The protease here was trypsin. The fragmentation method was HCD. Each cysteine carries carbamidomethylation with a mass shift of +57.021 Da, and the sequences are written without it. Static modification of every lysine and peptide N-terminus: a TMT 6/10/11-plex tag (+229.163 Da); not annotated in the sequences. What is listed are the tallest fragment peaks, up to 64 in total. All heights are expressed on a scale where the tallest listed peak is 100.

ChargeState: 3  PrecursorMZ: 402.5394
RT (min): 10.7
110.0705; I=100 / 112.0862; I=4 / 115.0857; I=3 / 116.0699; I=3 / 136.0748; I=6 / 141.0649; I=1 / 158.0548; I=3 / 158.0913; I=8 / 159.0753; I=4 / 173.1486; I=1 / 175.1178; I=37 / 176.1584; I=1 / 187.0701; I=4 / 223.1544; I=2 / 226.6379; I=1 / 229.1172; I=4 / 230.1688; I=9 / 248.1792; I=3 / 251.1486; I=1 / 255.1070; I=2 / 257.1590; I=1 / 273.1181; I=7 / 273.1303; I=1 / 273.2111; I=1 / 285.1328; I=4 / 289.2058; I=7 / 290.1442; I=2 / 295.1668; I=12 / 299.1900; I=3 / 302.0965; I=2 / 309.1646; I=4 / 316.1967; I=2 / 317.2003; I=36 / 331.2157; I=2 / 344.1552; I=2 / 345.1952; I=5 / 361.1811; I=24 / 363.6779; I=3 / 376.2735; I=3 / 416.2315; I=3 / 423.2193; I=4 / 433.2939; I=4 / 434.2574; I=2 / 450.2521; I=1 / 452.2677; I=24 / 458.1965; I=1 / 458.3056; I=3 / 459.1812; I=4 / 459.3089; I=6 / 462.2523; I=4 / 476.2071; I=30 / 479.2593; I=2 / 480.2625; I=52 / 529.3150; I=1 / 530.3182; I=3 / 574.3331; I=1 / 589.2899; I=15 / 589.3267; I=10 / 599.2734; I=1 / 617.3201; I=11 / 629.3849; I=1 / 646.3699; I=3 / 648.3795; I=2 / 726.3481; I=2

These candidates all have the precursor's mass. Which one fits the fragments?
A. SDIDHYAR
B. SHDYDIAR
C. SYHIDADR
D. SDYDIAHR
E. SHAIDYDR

Which one? C, SYHIDADR. b and y ions matched in the spectrum: 2 for A, 2 for B, 12 for C, 2 for D and 3 for E.

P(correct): 0.99
Fragment assignments: 110.0705 -> immonium H, 480.2625 -> b2, 175.1178 -> y1, 317.2003 -> b1, 476.2071 -> y4, 361.1811 -> y3, 452.2677 -> a2, 589.2899 -> y5, 617.3201 -> b3, 589.3267 -> a3, 230.1688 -> intact tag, 158.0913 -> y1-NH3, 289.2058 -> a1, 273.1181 -> y2-NH3, 136.0748 -> immonium Y, 187.0701 -> DA internal, 159.0753 -> DA-CO internal, 462.2523 -> b2-H2O, 112.0862 -> immonium R-NH3, 459.1812 -> y4-NH3, 423.2193 -> b5²⁺, 229.1172 -> ID internal, 309.1646 -> b3²⁺, 363.6779 -> y6²⁺, 290.1442 -> y2, 344.1552 -> y3-NH3, 726.3481 -> y6, 223.1544 -> HI-CO internal, 302.0965 -> DAD internal, 458.1965 -> y4-H2O, 251.1486 -> HI internal